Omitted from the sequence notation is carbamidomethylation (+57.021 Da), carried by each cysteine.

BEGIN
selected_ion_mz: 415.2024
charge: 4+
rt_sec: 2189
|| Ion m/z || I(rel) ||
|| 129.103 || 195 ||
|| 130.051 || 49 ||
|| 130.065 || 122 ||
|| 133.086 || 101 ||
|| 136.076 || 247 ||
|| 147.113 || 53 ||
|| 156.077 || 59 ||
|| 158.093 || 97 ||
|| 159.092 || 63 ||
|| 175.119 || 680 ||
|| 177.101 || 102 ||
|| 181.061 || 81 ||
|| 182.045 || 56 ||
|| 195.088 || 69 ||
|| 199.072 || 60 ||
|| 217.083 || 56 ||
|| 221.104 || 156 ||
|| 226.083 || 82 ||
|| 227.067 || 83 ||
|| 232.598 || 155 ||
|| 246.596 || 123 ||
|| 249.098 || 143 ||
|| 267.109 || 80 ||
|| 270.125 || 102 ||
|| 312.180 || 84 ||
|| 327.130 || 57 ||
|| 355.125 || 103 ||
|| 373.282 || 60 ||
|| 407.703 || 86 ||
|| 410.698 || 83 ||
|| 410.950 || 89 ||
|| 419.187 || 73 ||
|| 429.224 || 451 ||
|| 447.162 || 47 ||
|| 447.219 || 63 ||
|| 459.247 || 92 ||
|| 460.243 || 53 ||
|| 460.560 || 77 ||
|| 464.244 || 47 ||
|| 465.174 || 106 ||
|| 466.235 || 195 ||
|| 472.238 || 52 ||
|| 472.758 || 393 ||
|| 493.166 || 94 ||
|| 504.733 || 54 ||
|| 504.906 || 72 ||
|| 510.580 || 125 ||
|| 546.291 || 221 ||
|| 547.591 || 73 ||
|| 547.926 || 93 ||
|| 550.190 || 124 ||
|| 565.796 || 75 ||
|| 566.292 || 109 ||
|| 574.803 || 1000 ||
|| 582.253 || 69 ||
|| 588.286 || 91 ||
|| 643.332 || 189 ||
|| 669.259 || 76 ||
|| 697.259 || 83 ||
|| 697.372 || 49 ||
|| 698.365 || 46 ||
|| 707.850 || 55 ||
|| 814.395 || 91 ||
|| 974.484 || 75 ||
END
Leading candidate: QDEHGFISREFHR
Posterior probability: 99%
Chemical formula: C72H104N24O22; Precursor mass error: +2.9 ppm; Backbone bonds with an ion: 10 of 12; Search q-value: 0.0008; Neutral mass: 1656.780 Da
Interpreted peaks: y1-NH3 = 158.093; y1 = 175.119; internal HG = 195.088; b2-H2O = 226.083; b2-NH3 = 227.067; b4-H2O^2 = 246.596; internal EH-H2O = 249.098; internal EH = 267.109; y2 = 312.180; b3-H2O = 355.125; y6-NH3^2 = 407.703; precursor-H2O^4 = 410.698; precursor-H2O^4 iso1 = 410.950; y10^3 = 429.224; y3 = 459.247; y7-NH3^2 = 464.244; y11^3 = 472.238; y7^2 = 472.758; b4-NH3 = 493.166; y12^3 = 510.580; y8^2 = 546.291; b5-NH3 = 550.190; y9-H2O^2 = 565.796; y9-NH3^2 = 566.292; y9^2 = 574.803; y4 = 588.286; y10^2 = 643.332; b6-NH3 = 697.259; y11^2 = 707.850; y6-NH3 = 814.395

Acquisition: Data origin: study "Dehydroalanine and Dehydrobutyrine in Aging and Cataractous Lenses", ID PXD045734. The sample under study is from Homo sapiens. Conditions of this sample: material: lens fiber cells; extract: urea-insoluble fraction; lens region: outer nucleus. Digestion protease: trypsin. Acquired on Q Exactive with HCD.